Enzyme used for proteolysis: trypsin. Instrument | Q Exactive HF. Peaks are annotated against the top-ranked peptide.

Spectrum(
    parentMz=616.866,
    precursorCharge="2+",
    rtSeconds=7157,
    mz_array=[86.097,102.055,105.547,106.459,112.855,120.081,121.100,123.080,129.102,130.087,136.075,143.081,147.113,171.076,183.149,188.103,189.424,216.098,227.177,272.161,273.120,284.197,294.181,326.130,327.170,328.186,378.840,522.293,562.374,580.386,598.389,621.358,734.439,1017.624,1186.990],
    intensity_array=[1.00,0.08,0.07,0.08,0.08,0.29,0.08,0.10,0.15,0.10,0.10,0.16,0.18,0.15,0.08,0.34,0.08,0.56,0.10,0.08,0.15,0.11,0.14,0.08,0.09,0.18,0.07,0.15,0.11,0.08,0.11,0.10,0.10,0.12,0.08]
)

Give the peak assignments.
imm(L/I)	86.097
imm(F)	120.081
y1-H2O+	129.102
y1-NH3+	130.087
y1+	147.113
a2+	188.103
b2+	216.098
int LL	227.177
int TGL	272.161
b3+	273.120
int GLL	284.197
y2+	294.181
int IVD	328.186
y4+	522.293
y5+	621.358
y6+	734.439

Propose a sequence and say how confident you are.
NTGLLIVDLFK
Certainty: firm, 99%
Alternatives: none close

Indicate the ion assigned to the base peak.
m/z 86.097 is assigned as imm(L/I), that is, the immonium ion of leucine or isoleucine.

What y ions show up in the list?
y1, y2, y4, y5 and y6.

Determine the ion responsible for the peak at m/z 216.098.
Ion: b2+. m/z: 216.098. Corresponds to the first 2 residues (NT), charge 1+.